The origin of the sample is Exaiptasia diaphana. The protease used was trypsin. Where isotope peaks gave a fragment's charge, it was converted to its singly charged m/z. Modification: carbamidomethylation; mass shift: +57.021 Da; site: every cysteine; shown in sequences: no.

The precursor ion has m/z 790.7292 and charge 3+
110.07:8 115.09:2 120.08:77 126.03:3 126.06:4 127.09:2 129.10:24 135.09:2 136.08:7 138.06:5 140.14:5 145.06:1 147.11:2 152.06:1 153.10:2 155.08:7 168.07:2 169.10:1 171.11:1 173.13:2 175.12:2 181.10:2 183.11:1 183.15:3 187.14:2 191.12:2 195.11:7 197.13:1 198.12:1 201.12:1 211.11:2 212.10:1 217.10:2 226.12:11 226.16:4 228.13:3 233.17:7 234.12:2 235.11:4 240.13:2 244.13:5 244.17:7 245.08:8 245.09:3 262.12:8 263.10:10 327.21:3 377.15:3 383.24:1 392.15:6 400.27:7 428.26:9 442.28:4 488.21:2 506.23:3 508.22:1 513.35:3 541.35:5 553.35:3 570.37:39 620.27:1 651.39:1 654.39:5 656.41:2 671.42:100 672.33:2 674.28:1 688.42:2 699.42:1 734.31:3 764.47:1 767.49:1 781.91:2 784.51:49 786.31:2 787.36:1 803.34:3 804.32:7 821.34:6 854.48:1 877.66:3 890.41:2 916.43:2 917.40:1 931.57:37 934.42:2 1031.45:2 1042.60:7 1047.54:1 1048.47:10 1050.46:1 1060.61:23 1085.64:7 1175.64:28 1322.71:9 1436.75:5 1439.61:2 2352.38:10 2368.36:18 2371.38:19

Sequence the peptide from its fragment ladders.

Neutral precursor mass: 2369.166 Da, from m/z 790.7292 at charge 3+.

y series | from C-terminus | start H2O + H+ (19.018):
y1 147.11: +128.09 = K
y2 244.17: +97.06 = P
y3 400.27: +156.10 = R
y4 513.35: +113.08 = L/I
y5 570.37: +57.02 = G
y6 671.42: +101.05 = T
y7 784.51: +113.09 = L/I
y8 931.57: +147.06 = F
y9 1060.61: +129.04 = E
y10 1175.64: +115.03 = D
y11 1322.71: +147.07 = F
y12 1436.75: +114.04 = N
How far from the last y ion to MH+? 933.42 = residues left unassigned

Starting from a proton (1.007), the b series reads from the N-terminus:
b2 263.10: +262.09 = a gap, perhaps D + F, or M + M
b4 506.23: +243.13 = a gap, perhaps D + K, or R + S
b5 620.27: +114.04 = N
b 734.31: +114.04 = maybe N, or G + G
b 821.34: +87.03 = S
b 934.42: +113.08 = L/I
b 1048.47: +114.05 = N
b 1439.61: +391.14 = residues left unassigned

Putting the steps together: {262.09}{243.13}N{114.04}SLNFDEFLTGLRPK. This is not a full sequence. I and L are not distinguished.

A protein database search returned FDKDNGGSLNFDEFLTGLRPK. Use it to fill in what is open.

262.09: FD, 262.095 by calculation
243.13: KD, 243.122 by calculation
114.04: GG, 114.043 by calculation
Total: 2369.165 Da calculated, 2369.166 Da from the precursor.

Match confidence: 99%
Marked peaks: 147.11 is y1 +K | 244.17 is y2 +P | 400.27 is y3 +R | 513.35 is y4 +L | 570.37 is y5 +G | 671.42 is y6 +T | 784.51 is y7 +L | 931.57 is y8 +F | 1060.61 is y9 +E | 1175.64 is y10 +D | 1322.71 is y11 +F | 1436.75 is y12 +N | 263.10 is b2 +FD | 506.23 is b4 +KD | 620.27 is b5 +N | 734.31 is b7 +GG | 821.34 is b8 +S | 934.42 is b9 +L | 1048.47 is b10 +N | 1439.61 is b13 +FDE | 129.10 is y1-H2O | 226.16 is y2-H2O | 383.24 is y3-NH3 | 553.35 is y5-NH3 | 654.39 is y6-NH3 | 767.49 is y7-NH3 | 1042.60 is y9-H2O | 245.09 is b2-H2O | 488.21 is b4-H2O | 803.34 is b8-H2O | 804.32 is b8-NH3 | 917.40 is b9-NH3 | 1031.45 is b10-NH3 | 235.11 is a2 | 145.06 is int(GS) | 171.11 is int(GL) | 173.13 is int(SL-CO) | 183.11 is int(SL-H2O) | 201.12 is int(SL) | 228.13 is int(LN) | 234.12 is int(NF-CO) | 244.13 is int(DK) | 245.08 is int(DE) | 262.12 is int(NF) | 327.21 is int(GLR) | 377.15 is int(NFD) | 392.15 is int(FDE) | 428.26 is int(TGLR) | 120.08 is Imm-F